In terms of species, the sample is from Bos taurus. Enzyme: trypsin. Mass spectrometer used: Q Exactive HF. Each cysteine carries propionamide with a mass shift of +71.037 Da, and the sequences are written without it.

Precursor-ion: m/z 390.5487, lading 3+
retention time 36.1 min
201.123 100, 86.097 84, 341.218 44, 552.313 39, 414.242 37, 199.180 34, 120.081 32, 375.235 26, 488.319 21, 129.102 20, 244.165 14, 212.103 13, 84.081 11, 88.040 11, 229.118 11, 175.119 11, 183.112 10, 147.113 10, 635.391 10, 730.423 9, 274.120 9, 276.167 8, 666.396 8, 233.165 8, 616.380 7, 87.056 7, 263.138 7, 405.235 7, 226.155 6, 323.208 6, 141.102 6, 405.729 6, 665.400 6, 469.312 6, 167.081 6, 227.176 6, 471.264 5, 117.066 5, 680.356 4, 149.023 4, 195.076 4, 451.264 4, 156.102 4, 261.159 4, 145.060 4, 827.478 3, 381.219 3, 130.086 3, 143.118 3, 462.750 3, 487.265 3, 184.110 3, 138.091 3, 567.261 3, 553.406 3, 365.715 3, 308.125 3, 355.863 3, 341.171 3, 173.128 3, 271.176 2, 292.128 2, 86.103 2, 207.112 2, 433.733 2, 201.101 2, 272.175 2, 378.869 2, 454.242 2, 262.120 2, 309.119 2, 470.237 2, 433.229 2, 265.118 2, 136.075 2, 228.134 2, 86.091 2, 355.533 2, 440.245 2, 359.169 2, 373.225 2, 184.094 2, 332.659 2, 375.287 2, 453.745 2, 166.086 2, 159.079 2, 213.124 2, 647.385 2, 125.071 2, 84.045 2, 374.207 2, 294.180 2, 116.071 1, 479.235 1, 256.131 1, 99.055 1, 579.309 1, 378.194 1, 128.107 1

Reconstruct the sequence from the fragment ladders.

Since the precursor at m/z 390.5487 has charge 3+, its neutral mass is 1168.624 Da.

Stepping through the y ions from the C-terminus, beginning from water plus a proton (19.018):
y1 147.113: +128.095 = K
y2 244.165: +97.052 = P
y3 341.218: +97.053 = P
y4 469.312: +128.094 = K
y5 616.380: +147.068 = F
y6 730.423: +114.043 = N
y7 827.478: +97.055 = P
The gap from the last y ion to the whole peptide (MH+) is 342.15, which corresponds to an open gap

Partial sequence: [342.15 Da]PNFKPPK.

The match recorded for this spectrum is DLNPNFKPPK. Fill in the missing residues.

Gap 342.15 -> DLN (342.154)
Whole peptide: calculated 1168.624 Da, measured 1168.624.

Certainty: 99%
Peak identities: {"a2": 201.123, "imm L/I": 86.097, "y3": 341.218, "y7^2": 414.242, "imm F": 120.081, "y1-18": 129.102, "y2": 244.165, "internal NP": 212.103, "imm K-17": 84.081, "a1": 88.040, "b2": 229.118, "y1": 147.113, "y6": 730.423, "y5": 616.380, "imm N": 87.056, "y2-18": 226.155, "y3-18": 323.208, "y7-17^2": 405.729, "y4": 469.312, "y8^2": 471.264, "y7": 827.478, "y1-17": 130.086, "y8-17^2": 462.750, "internal PNFK": 487.265, "y6^2": 365.715, "internal NF": 262.120, "internal LN": 228.134, "internal PNF": 359.169, "internal FKP": 373.225}